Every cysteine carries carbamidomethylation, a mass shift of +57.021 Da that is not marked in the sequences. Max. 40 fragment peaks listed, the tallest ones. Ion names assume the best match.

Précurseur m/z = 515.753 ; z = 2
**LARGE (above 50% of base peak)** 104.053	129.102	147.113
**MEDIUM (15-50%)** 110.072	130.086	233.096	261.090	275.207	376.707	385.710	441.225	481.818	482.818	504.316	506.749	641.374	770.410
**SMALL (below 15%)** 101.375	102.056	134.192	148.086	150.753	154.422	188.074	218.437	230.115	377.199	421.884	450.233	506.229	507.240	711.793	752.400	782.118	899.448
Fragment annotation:
147.113  y1+ +K
275.207  y2+ +K
504.316  y4+ +TQ
641.374  y5+ +H
770.410  y6+ +E
385.710  y6++
899.448  y7+ +E
450.233  y7++
261.090  b2+ +ME
129.102  y1-H2O+
130.086  y1-NH3+
752.400  y6-H2O+
376.707  y6-H2O++
377.199  y6-NH3++
441.225  y7-H2O++
233.096  a2+
506.749  precursor-H2O++
507.240  precursor-NH3++
230.115  int. TQ
102.056  Imm-E
104.053  Imm-M
110.072  Imm-H
Candidate sequences: {"MEEHTQKK": "confident, 99%"}
Mods: none
Formula: C42H71N13O15S
Calculated mass: 1029.4913 Da
Intensity explained: 79%
Protein match: Serine/threonine-protein kinase 10 (STK10, O94804)
Residues: 684-691
Precursor neutral mass: 1029.491 Da
Order not fixed by the main ion series: T5-Q6

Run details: Biological source: Homo sapiens. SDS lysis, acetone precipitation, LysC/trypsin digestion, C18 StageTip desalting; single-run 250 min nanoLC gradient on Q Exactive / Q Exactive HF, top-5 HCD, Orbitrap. Sample conditions: material: cell line; strain: OVCA433. The digesting enzyme was trypsin. How were the ions fragmented? By HCD.